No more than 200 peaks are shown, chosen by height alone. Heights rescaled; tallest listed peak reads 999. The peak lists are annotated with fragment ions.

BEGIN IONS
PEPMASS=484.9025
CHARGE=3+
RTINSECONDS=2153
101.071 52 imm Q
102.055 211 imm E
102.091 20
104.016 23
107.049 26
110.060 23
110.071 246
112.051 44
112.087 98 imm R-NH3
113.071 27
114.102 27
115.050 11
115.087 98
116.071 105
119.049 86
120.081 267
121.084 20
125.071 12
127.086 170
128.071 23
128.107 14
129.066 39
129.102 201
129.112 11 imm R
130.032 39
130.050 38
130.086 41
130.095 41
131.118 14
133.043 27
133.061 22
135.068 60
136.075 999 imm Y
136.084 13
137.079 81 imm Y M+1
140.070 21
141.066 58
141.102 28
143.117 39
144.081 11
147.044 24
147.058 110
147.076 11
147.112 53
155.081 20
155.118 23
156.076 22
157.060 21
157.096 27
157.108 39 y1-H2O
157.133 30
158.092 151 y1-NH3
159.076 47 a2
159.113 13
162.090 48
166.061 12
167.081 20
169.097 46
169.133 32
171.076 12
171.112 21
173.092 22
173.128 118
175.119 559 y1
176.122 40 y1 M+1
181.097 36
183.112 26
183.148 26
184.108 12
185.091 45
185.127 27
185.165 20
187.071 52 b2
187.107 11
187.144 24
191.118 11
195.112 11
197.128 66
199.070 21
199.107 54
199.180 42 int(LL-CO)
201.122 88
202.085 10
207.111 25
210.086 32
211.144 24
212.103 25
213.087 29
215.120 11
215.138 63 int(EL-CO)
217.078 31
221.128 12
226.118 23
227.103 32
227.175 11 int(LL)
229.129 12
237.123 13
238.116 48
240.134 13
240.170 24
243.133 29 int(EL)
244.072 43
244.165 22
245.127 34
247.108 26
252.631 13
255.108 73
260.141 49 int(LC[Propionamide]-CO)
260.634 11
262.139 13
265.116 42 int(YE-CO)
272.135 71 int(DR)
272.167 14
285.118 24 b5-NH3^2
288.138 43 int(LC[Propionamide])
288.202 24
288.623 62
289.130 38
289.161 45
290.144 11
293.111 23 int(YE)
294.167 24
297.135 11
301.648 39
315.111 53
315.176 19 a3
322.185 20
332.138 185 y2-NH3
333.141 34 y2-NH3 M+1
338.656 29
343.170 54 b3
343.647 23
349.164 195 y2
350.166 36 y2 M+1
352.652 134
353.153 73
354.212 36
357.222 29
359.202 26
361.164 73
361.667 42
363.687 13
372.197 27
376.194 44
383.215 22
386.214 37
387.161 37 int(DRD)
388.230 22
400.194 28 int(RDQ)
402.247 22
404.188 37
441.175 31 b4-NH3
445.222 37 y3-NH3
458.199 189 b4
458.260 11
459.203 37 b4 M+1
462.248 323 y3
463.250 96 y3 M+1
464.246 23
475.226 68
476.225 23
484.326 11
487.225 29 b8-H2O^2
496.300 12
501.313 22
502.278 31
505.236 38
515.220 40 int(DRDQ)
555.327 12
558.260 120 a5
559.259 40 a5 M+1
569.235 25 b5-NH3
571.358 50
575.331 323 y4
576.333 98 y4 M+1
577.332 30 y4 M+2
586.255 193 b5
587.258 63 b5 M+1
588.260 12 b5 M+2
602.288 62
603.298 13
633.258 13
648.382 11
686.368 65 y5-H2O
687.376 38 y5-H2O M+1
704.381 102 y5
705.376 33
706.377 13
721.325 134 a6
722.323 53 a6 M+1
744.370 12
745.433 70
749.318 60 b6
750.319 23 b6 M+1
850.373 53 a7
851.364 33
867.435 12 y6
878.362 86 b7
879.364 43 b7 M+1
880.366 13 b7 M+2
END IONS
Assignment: ADRDQYELLC[Propionamide]R (highly likely)
Molecular formula: C60H97N19O21S; Calculated mass: 1451.6827 Da; Backbone bonds with an ion: 9 of 10; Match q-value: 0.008; Residues the ladder does not order: A1-D2

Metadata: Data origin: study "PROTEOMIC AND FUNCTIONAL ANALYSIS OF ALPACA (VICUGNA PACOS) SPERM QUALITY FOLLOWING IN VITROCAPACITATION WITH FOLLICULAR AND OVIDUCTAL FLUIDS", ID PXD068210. Organism: Vicugna pacos. Sample conditions: material: follicular fluid; time: preovulatory (7-9 mm follicles). The peptides result from digestion with trypsin. The instrument in this experiment was Q Exactive; ions were fragmented by HCD.